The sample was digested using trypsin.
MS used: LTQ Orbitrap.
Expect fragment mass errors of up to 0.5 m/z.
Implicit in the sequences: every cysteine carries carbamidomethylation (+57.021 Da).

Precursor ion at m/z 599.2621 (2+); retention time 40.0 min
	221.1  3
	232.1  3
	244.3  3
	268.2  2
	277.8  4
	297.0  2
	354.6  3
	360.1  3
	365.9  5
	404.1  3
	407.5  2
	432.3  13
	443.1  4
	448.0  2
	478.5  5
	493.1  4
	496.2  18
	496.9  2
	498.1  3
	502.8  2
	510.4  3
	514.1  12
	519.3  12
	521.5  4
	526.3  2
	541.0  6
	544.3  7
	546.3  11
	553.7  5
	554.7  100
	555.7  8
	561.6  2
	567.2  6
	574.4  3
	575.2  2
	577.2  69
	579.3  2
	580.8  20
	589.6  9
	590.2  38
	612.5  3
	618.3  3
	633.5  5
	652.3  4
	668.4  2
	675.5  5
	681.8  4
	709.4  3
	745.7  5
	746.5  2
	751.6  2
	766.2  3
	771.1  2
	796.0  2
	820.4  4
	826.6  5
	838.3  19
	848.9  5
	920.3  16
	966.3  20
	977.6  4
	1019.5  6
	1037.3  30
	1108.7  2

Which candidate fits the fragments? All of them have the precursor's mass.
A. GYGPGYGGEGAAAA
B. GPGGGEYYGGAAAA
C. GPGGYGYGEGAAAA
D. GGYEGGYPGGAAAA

Choice A (GYGPGYGGEGAAAA). Matches among the b and y ions: 15 for A, 7 for B, 11 for C and 11 for D.

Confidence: confident, 99%
Identified fragments:
232.1 → y3
360.1 → y5
546.3 → y7
766.2 → y9
920.3 → y11
221.1 → b2
432.3 → b5
652.3 → b7
709.4 → b8
838.3 → b9
966.3 → b11
1037.3 → b12
577.2 → b6-18
820.4 → b9-18
1019.5 → b12-18
404.1 → a5
567.2 → a6
590.2 → parent-18(2+)